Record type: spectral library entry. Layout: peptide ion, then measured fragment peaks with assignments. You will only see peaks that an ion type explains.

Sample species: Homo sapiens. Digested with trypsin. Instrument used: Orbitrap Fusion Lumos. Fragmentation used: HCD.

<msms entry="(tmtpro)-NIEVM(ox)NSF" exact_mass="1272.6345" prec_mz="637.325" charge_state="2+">
<mz>120.081 166.086 235.107 253.118 305.214 419.257 504.346 532.342 633.391 661.384 732.457 760.453 843.490 907.488</mz>
<intensity>68 149 83 109 84 269 70 345 87 999 87 450 83 93</intensity>
<ann>"immonium F" "y1" "y2-H2O" "y2" "cleaved tag" "b1" "a2" "b2" "a3" "b3" "a4" "b4" "b5-CH4SO" "b5"</ann>
</msms>
Estimated probability: 99%

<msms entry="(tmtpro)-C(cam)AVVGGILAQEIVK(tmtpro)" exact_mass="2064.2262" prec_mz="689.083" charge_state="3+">
<mz>185.128 200.103 214.118 258.109 313.187 329.146 442.230 451.321 465.246 536.283 550.389 635.351 663.473 734.420 774.505 791.441 792.515 848.462 903.549 920.574 933.551 961.546 991.611 1074.630 1145.667</mz>
<intensity>42 87 42 150 48 105 49 700 44 121 820 373 401 286 42 103 209 999 67 111 79 564 77 219 125</intensity>
<ann>"int(LA)" "int(AQ)" "int(VGG)" "int(QE)" "int(LAQ)" "int(AQE)" "int(LAQE)" "y1" "b1" "b2" "y2" "b3" "y3" "b4" "y4-H2O" "b5" "y4" "b6" "y5-NH3" "y5" "a7" "b7" "y6" "b8" "b9"</ann>
</msms>
Estimated probability: 99%

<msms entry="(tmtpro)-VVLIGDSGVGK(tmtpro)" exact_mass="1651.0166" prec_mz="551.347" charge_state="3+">
<mz>242.077 260.088 286.140 305.214 376.288 404.283 451.320 503.352 508.342 588.441 607.410 616.436 664.432 729.520 751.464 786.541 901.567 923.511 988.599 1027.610 1045.621</mz>
<intensity>78 26 52 36 31 138 187 346 999 29 154 896 125 254 35 72 93 39 36 61 153</intensity>
<ann>"int(GDS-H2O)" "int(GDS)" "int(IGD)" "cleaved tag" "a1" "b1" "y1" "b2" "y2" "a3" "y3" "b3" "y4" "b4" "y5" "b5" "b6" "y7" "b7" "b8-H2O" "b8"</ann>
</msms>
Estimated probability: 99%